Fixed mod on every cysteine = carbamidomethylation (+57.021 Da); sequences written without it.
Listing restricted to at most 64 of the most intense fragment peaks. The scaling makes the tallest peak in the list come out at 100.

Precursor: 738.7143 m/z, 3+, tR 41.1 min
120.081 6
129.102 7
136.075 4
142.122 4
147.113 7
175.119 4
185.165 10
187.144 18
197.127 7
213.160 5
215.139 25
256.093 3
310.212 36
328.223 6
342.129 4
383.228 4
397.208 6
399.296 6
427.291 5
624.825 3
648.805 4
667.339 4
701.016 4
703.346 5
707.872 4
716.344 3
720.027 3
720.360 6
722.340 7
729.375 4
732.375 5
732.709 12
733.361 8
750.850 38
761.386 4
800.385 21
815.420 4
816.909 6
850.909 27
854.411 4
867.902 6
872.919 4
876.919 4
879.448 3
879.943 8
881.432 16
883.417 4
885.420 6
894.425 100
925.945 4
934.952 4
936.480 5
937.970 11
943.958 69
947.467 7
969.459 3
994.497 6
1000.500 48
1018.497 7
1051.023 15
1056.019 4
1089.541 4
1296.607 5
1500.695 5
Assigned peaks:
147.113 → y1
397.208 → y3
883.417 → y7
1296.607 → y11
648.805 → y11(2+)
722.340 → y12(2+)
1500.695 → y13
750.850 → y13(2+)
800.385 → y14(2+)
850.909 → y15(2+)
894.425 → y16(2+)
943.958 → y17(2+)
1000.500 → y18(2+)
667.339 → y18(3+)
1051.023 → y19(2+)
701.016 → y19(3+)
215.139 → b2
328.223 → b3
427.291 → b4
129.102 → y1-H2O
885.420 → y16-H2O(2+)
934.952 → y17-H2O(2+)
197.127 → b2-H2O
310.212 → b3-H2O
187.144 → a2
399.296 → a4
732.709 → p-H2O(3+)
185.165 → int IV-CO
213.160 → int IV
120.081 → Imm-F
136.075 → Imm-Y
Possible sequences:
1. LTIVSTVGFGDQINKEDSYK (99%)
Modified residues: none | Molecular formula: C98H156N24O34 | Calculated mass: 2213.1216 Da | Error: -0.2 ppm | Neutral mass: 2213.121 Da

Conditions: Recorded for this sample: run type: standard. Precursors were fragmented using HCD. The sample consists of synthetic peptides.